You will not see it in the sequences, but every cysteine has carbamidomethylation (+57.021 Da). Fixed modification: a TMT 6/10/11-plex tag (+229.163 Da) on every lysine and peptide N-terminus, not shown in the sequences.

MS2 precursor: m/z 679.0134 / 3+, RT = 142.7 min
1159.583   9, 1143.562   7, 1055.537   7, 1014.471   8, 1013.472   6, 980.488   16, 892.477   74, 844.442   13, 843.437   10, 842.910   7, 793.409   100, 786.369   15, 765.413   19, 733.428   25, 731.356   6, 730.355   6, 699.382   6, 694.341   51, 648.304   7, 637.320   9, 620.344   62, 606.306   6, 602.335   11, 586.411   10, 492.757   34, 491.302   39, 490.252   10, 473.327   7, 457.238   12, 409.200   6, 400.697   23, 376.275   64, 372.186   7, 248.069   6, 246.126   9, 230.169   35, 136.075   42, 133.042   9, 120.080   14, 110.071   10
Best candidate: MEFGVVYSCLEDK [99%]
Modified residues: only the fixed ones
Precursor error: -1.2 ppm
Bond coverage: 10 of 12
Protein's organism: Felis catus
Precursor neutral mass: 2034.018 Da
Interpreted peaks: 793.409 -> b5, 892.477 -> b6, 376.275 -> y1, 620.344 -> y3, 694.341 -> b4, 136.075 -> imm(Y), 491.302 -> y2, 230.169 -> cleaved tag, 733.428 -> y4, 765.413 -> a5, 980.488 -> y6, 120.080 -> imm(F), 602.335 -> y3-H2O, 490.252 -> b2, 637.320 -> b3, 133.042 -> imm(C(cam)), 1143.562 -> y7, 1055.537 -> b7, 248.069 -> internal SC

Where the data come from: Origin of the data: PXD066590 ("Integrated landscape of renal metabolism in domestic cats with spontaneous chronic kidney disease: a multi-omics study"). The biological material was derived from Felis catus. The sample: material: kidney cortex. Enzyme: trypsin. Instrument used: Orbitrap Fusion Lumos.